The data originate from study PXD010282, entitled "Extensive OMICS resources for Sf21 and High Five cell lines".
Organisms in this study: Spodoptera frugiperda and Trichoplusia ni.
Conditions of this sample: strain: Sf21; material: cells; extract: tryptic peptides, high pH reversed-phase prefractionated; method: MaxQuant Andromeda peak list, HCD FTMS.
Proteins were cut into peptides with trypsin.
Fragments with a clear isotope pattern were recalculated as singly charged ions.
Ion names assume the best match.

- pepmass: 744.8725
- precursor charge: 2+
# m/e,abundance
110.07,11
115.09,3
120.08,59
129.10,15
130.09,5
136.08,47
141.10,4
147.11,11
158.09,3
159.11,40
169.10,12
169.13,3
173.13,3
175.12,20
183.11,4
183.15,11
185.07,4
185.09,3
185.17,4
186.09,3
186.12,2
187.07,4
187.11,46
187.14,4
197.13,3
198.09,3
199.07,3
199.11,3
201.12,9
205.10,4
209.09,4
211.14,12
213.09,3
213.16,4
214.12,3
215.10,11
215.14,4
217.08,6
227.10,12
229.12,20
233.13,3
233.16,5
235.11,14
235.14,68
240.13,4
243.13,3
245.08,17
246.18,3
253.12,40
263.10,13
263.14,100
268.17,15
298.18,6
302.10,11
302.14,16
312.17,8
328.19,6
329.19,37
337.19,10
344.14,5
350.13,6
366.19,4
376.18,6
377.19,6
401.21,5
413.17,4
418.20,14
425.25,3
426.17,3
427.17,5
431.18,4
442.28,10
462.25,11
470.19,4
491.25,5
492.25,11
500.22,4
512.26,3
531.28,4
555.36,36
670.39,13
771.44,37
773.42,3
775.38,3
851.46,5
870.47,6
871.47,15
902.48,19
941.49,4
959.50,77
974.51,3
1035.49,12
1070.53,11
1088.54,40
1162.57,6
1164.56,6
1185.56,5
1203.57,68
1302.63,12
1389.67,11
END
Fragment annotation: 175.12 = y1 | 329.19 = y3 | 442.28 = y4 | 555.36 = y5 | 670.39 = y6 | 771.44 = y7 | 902.48 = y8 | 959.50 = y9 | 1088.54 = y10 | 1203.57 = y11 | 1302.63 = y12 | 1389.67 = y13 | 187.11 = b2 | 401.21 = b4 | 158.09 = y1-NH3 | 312.17 = y3-NH3 | 425.25 = y4-NH3 | 941.49 = y9-H2O | 1070.53 = y10-H2O | 1185.56 = y11-H2O | 169.10 = b2-H2O | 268.17 = b3-H2O | 159.11 = a2 | 187.07 = int. EG | 199.07 = int. TD-H2O | 201.12 = int. DL-CO | 215.10 = int. VD | 217.08 = int. TD | 229.12 = int. DL | 245.08 = int. DE | 302.10 = int. DEG | 302.14 = int. SVD | 344.14 = int. VDE | 431.18 = int. SVDE
Candidate sequences:
1) VSVDEGMTDLLGPR (confident)
Monoisotopic mass: 1487.7290 Da; Mass error: +1.0 ppm; Explained intensity: 49%; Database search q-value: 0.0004; Source protein: SFRICE_000002 (LOC118263343, A0A2H1VGV9); Species: Spodoptera frugiperda; Precursor neutral mass: 1487.730 Da; Order taken from the database: G12-P13